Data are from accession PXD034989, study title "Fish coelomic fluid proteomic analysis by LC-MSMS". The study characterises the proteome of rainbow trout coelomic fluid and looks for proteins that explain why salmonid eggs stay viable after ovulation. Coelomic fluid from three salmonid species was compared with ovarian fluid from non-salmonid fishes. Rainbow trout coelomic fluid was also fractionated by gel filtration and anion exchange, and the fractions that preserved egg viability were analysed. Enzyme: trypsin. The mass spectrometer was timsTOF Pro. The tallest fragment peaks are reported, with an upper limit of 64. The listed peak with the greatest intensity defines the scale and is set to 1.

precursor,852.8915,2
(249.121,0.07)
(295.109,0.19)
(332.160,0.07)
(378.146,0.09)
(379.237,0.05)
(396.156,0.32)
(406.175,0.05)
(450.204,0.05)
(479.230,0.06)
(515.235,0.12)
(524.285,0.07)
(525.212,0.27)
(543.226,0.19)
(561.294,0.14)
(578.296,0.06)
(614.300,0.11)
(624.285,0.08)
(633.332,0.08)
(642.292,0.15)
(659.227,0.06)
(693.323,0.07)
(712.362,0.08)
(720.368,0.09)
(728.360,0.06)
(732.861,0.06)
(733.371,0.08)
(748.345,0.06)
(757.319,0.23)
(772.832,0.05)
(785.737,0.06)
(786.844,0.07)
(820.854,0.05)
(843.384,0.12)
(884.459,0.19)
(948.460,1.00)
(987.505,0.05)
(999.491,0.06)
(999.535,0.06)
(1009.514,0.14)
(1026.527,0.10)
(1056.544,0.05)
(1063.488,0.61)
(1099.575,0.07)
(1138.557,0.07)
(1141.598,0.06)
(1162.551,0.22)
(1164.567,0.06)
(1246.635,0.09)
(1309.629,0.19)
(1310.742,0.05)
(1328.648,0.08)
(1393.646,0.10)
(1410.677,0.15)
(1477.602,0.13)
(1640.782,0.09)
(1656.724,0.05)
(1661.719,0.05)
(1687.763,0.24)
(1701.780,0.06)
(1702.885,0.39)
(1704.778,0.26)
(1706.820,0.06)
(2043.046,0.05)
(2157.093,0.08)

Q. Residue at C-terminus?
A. R, that is, arginine.

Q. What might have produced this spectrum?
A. M[+15.9949]FTFVDPMSM[+15.9949]TPLR [high]

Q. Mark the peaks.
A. 249.121 (internal-FT); 295.109 (b2); 332.160 (b3-CH4SO); 378.146 (b3-H2O); 396.156 (b3); 479.230 (b4-CH4SO); 525.212 (b4-H2O); 543.226 (b4); 578.296 (b5-CH4SO); 614.300 (a5); 624.285 (b5-H2O); 633.332 (y5); 642.292 (b5); 693.323 (b6-CH4SO); 720.368 (y6); 757.319 (b6); 884.459 (y8-CH4SO); 948.460 (y8); 999.491 (y9-CH4SO); 1063.488 (y9); 1162.551 (y10); 1309.629 (y11); 1393.646 (y12-NH3); 1410.677 (y12); 1704.778 (precursor)

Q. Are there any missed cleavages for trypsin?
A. Count: 0.

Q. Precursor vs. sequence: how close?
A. Since the calculated m/z is 852.8933, the error works out to -2.2 ppm.

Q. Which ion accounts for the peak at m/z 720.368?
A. That peak, m/z 720.368, is y6: the last 6 residues (SMTPLR), charge 1+.

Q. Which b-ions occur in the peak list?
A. b2, b3, b4, b5 and b6.